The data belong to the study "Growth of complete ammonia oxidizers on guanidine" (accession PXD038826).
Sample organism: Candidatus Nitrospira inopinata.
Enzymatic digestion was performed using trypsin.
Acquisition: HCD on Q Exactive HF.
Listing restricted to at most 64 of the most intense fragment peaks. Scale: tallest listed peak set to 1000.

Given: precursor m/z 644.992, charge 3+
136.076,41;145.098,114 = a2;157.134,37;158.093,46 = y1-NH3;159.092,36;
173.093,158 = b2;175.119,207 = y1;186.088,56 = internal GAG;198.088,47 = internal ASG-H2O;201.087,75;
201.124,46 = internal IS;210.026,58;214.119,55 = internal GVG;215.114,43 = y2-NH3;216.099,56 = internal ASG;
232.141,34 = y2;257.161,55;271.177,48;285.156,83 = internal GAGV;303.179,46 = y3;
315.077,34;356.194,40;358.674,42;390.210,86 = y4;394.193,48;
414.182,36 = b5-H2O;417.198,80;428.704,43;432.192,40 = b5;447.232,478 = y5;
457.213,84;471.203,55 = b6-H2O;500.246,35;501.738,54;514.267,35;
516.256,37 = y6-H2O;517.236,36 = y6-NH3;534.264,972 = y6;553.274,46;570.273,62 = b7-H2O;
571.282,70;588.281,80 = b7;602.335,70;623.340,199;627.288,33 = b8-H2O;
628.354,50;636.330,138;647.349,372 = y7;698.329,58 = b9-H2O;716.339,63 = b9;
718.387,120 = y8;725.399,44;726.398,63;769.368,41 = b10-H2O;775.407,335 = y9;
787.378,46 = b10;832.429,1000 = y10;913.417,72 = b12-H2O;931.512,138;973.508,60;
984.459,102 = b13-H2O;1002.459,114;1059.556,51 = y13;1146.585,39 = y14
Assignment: TAMGAGVGAASGAVGGAISGSAGR
Match confidence: firm, 99%
Monoisotopic mass: 1931.9483 Da | Explained intensity: 74% | Cleavages seen: 16 of 23 | From protein: Glycine-zipper-containing OmpA-like membrane domain-containing protein (NITINOP_0180, A0A0S4KS44) | Precursor neutral mass: 1931.954 Da